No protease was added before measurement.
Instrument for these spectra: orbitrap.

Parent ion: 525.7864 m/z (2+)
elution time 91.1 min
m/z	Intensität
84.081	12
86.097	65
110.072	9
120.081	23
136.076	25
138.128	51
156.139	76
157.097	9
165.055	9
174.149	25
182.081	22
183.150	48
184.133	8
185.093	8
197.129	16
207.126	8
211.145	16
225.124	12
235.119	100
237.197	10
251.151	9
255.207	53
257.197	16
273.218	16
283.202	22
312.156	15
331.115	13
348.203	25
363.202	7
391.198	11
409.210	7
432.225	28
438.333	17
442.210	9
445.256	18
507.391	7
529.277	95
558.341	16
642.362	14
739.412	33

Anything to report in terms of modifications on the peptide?
Yes, list cyclisation to pyroglutamate on the N-terminus.

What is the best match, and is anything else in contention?
#1 [-17.0265]-QLSPLPHLY (prob. 0.99)

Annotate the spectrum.
86.097 Imm-L/I | 110.072 Imm-H | 136.076 Imm-Y | 182.081 y1 | 197.129 a2 | 225.124 b2 | 312.156 b3 | 348.203 internal LPH | 391.198 b4-H2O | 409.210 b4 | 432.225 y3 | 445.256 internal PLPH | 529.277 y4 | 558.341 internal PLPHL | 642.362 y5 | 739.412 y6

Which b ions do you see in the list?
b2, b3 and b4.

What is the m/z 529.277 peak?
What appears at m/z 529.277 is y4, namely the last 4 residues (PHLY), charge 1+.

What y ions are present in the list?
y1, y3, y4, y5 and y6.